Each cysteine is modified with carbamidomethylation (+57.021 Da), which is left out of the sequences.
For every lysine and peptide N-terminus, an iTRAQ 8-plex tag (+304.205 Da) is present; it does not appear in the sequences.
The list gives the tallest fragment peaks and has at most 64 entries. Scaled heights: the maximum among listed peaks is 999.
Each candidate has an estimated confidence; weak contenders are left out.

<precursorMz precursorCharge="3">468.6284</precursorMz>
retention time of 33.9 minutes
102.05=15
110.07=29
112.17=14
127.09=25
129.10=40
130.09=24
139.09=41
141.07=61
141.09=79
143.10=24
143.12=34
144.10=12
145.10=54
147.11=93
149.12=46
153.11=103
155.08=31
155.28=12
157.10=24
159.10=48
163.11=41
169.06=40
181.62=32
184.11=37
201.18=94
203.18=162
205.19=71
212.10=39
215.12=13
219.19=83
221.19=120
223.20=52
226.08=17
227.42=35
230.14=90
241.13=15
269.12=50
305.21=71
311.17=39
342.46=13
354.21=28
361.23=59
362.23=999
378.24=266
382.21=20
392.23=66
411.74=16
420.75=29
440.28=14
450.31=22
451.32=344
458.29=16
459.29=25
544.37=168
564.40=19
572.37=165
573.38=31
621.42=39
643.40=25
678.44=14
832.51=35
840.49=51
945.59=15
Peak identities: [(451.32, "y1 +K"), (564.40, "y2 +I"), (621.42, "y3 +G"), (678.44, "y4 +G"), (832.51, "y6 +AT[Dehydrated]"), (945.59, "y7 +L"), (362.23, "b1 +G"), (459.29, "b2 +P"), (572.37, "b3 +L"), (643.40, "b4 +A"), (840.49, "b7 +T[Dehydrated]GG"), (544.37, "a3"), (127.09, "int AT[Dehydrated]-CO"), (141.07, "int T[Dehydrated]G"), (155.08, "int AT[Dehydrated]"), (212.10, "int AT[Dehydrated]G"), (269.12, "int AT[Dehydrated]GG")]
Best candidate: GPLAT[Dehydrated]GGIK - fairly high
Modified residues: dehydration on T5
Formula: C50[13C]14H110N16[15N]2O16
Calculated mass: 1402.8758 Da
Precursor error: -8.8 ppm
Matched intensity: 48%
Bond coverage: 8 of 8
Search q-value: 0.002
Protein match: Translation machinery-associated protein 7 (A0A8C2S6Z4)
Protein's organism: Capra hircus
Observed mass: 1402.863 Da
Residues whose order the peaks leave open: none

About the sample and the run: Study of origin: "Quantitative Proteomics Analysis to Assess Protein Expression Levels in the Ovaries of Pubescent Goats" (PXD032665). Source species: Capra hircus. Proteins were subjected to digestion with trypsin. Tandem mass spectra were obtained on Q Exactive HF.